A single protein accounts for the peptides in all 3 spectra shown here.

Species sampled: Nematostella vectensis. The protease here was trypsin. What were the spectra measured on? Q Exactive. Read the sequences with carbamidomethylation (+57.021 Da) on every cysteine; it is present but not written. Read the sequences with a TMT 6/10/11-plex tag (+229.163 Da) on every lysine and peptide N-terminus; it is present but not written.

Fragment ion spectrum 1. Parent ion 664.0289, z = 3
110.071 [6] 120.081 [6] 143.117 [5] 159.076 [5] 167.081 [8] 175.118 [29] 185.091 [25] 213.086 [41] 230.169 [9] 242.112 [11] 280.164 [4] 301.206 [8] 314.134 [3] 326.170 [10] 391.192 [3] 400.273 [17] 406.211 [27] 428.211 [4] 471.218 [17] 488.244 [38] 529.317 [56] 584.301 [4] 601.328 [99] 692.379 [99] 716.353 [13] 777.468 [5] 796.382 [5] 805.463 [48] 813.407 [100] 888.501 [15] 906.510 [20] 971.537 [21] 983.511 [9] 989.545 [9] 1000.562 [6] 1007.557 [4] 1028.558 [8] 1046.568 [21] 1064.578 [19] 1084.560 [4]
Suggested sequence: AVEYLTTGIPDLPSER [0.99]
Peak identities:
- 159.076: int(TG)
- 167.081: int(PS-H2O)
- 175.118: y1
- 185.091: int(PS)
- 213.086: int(PD)
- 230.169: tag ion
- 301.206: b1
- 314.134: int(PSE)
- 326.170: int(IPD)
- 391.192: y3
- 400.273: b2
- 471.218: y4-NH3
- 488.244: y4
- 529.317: b3
- 584.301: y5-NH3
- 601.328: y5
- 692.379: b4
- 716.353: y6
- 777.468: a5
- 796.382: y7-NH3
- 805.463: b5
- 813.407: y7
- 888.501: b6-H2O
- 906.510: b6
- 983.511: y9
- 989.545: b7-H2O
- 1007.557: b7
- 1046.568: b8-H2O
- 1064.578: b8
- 1084.560: y10

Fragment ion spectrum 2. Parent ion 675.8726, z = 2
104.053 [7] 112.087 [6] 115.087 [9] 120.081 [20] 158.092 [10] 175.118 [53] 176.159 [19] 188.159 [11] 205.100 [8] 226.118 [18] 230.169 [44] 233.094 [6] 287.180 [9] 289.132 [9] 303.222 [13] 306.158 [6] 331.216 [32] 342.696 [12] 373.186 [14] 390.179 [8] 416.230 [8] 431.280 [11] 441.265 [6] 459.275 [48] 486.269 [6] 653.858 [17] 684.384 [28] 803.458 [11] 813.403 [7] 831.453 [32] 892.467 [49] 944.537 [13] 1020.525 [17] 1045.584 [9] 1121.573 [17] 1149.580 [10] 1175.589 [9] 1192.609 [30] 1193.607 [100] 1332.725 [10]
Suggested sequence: TQPQFITMR [0.99]
Peak identities:
- 104.053: imm. M
- 112.087: imm. R-NH3
- 120.081: imm. F
- 158.092: y1-NH3
- 175.118: y1
- 205.100: int(TM-CO)
- 226.118: int(QP)
- 230.169: tag ion
- 233.094: int(TM)
- 289.132: y2-NH3
- 303.222: a1
- 306.158: y2
- 331.216: b1
- 373.186: int(PQF)
- 390.179: y3-NH3
- 431.280: a2
- 441.265: b2-H2O
- 459.275: b2
- 486.269: int(PQFI)
- 684.384: b4
- 803.458: a5
- 831.453: b5
- 892.467: y7
- 944.537: b6
- 1020.525: y8
- 1045.584: b7

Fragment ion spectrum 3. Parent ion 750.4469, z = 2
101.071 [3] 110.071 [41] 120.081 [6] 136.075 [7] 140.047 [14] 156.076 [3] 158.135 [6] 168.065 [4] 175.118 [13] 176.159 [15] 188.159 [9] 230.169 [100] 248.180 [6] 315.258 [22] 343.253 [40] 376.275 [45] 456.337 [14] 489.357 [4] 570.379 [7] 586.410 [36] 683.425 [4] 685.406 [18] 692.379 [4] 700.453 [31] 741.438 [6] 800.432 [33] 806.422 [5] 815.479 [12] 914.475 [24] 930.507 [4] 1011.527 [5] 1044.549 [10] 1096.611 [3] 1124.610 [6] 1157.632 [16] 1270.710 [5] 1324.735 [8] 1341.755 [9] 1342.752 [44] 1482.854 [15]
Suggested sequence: ILNDDNPLK [0.99]
Peak identities:
- 230.169: tag ion
- 315.258: a1
- 343.253: b1
- 376.275: y1
- 456.337: b2
- 489.357: y2
- 570.379: b3
- 586.410: y3
- 683.425: y4-NH3
- 685.406: b4
- 700.453: y4
- 741.438: precursor-H2O^2+
- 800.432: b5
- 815.479: y5
- 914.475: b6
- 930.507: y6
- 1011.527: b7
- 1044.549: y7
- 1096.611: a8
- 1124.610: b8
- 1157.632: y8

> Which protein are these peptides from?
UV excision repair protein RAD23 (NEMVEDRAFT_v1g246958, A7SRL4).

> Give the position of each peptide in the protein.
ILNDDNPLK (52-60), AVEYLTTGIPDLPSER (193-208), TQPQFITMR (235-243).

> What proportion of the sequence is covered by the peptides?
The peptides include 34 of the 364 residues of the protein (9%).